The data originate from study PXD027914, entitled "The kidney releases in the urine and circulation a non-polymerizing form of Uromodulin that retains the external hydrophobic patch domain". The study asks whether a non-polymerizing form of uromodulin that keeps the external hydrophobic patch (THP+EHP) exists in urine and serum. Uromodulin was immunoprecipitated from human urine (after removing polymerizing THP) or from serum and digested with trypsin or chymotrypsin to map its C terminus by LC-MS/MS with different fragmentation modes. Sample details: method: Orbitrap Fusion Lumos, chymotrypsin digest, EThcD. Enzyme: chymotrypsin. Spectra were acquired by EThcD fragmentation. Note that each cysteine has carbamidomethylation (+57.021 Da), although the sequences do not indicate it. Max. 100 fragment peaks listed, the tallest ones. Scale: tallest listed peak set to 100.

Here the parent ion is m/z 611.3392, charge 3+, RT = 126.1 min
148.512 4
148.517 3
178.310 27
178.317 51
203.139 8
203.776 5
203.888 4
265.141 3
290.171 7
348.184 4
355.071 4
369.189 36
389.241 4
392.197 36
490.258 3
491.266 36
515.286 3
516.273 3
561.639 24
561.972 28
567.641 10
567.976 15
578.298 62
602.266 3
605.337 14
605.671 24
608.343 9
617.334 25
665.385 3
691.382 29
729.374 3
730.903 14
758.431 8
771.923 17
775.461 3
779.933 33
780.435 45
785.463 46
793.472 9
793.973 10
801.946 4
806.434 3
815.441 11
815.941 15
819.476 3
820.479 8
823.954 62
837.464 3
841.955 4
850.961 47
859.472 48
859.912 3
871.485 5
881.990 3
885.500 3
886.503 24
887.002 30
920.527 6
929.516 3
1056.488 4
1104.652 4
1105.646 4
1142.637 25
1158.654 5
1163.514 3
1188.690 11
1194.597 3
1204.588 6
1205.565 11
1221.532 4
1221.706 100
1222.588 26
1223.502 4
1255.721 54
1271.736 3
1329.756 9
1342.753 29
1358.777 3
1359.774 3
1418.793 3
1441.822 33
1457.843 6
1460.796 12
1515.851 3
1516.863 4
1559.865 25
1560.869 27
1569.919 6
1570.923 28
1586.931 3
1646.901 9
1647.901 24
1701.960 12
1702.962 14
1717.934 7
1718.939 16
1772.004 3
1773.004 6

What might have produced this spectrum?
DMKVSLKTALQPMVSAL (near certain)

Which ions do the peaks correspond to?
y2: 203.14
y3: 290.17
y4: 389.24
y6: 617.33
y9: 929.52
y11: 1158.65
y12: 1271.74
y13: 1358.78
y14: 1457.84
y15++: 793.47
z7: 729.37
z11: 1142.64
z12: 1255.72
z13: 1342.75
z14: 1441.82
z15: 1569.92
z15++: 785.46
b11++: 608.34
b14++: 771.92
b15++: 815.44
b16++: 850.96
c3: 392.20
c4: 491.27
c5: 578.30
c6: 691.38
c7: 819.48
c8: 920.53
c10: 1104.65
c12: 1329.76
c12++: 665.39
c13: 1460.80
c13++: 730.90
c14: 1559.87
c14++: 780.44
c15: 1646.90
c15++: 823.95
c16: 1717.93
c16++: 859.47
z15+H: 1570.92
z16+H: 1701.96
b15-H2O++: 806.43
b16-H2O++: 841.96
c4-H: 490.26
prec-H2O+++: 605.34
prec-H2O+++ M+1: 605.67
y15++ M+1: 793.97
b15++ M+1: 815.94
c10 M+1: 1105.65
y13 M+1: 1359.77
c14 M+1: 1560.87
z16+H M+1: 1702.96